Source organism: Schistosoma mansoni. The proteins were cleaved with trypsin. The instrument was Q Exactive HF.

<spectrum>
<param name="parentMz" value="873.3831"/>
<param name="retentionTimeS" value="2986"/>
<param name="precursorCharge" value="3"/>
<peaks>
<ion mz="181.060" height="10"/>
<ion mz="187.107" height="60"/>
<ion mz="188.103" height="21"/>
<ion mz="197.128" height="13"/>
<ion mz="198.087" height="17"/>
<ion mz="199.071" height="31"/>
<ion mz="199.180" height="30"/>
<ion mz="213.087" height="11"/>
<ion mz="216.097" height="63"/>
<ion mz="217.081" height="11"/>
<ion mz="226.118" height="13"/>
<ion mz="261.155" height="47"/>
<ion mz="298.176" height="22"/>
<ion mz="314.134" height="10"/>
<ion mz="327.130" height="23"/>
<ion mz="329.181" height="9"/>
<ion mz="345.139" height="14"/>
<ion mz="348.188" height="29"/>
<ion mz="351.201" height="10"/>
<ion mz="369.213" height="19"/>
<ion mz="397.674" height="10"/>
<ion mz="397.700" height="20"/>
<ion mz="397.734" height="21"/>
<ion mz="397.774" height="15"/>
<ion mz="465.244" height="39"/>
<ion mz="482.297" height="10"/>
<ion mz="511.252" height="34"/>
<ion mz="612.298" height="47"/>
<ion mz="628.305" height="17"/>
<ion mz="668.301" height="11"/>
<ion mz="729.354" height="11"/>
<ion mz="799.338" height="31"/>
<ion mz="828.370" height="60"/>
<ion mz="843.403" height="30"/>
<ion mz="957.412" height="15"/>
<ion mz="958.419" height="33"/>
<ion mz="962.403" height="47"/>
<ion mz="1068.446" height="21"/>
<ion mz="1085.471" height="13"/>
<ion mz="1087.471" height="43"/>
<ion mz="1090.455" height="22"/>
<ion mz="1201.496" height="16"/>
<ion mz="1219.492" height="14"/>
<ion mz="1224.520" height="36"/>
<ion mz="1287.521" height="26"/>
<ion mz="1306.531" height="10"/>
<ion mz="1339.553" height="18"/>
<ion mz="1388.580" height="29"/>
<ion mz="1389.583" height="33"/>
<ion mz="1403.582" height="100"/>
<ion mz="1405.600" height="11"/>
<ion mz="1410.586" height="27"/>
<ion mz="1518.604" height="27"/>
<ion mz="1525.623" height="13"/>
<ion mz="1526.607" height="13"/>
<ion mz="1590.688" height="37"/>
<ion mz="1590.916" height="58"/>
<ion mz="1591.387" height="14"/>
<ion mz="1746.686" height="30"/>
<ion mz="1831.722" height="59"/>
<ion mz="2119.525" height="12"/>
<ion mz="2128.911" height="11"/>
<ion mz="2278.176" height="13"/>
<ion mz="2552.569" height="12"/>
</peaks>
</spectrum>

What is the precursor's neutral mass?
Mass (neutral) 2617.127 Da, computed as (m/z − 1.00728) × 3.

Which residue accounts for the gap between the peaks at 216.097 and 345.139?
The gap amounts to 129.042; the matching residue is glutamate (E) at residue mass 129.043.

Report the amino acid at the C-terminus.
K (lysine).

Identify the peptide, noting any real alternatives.
1) NTETGGIISGYDADHEDNTYGFNK	0.99

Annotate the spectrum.
188.10 a2, 198.09 b2-18, 199.07 b2-17, 216.10 b2, 261.16 y2, 327.13 b3-18, 329.18 internal TGGI, 345.14 b3, 465.24 y4, 628.31 y5, 729.35 y6, 843.40 y7, 958.42 y8, 1068.45 b20-18^2+, 1087.47 y9, 1224.52 y10, 1339.55 y11, 1410.59 y12, 1525.62 y13
Probable second peptide in the scan: IIDPSEQYMTYNDR (2+, m/z 872.90): 668.30 y5, 799.34 y6, 962.40 y7, 1090.46 y8, 1306.53 y10, 1403.58 y11, 1518.60 y12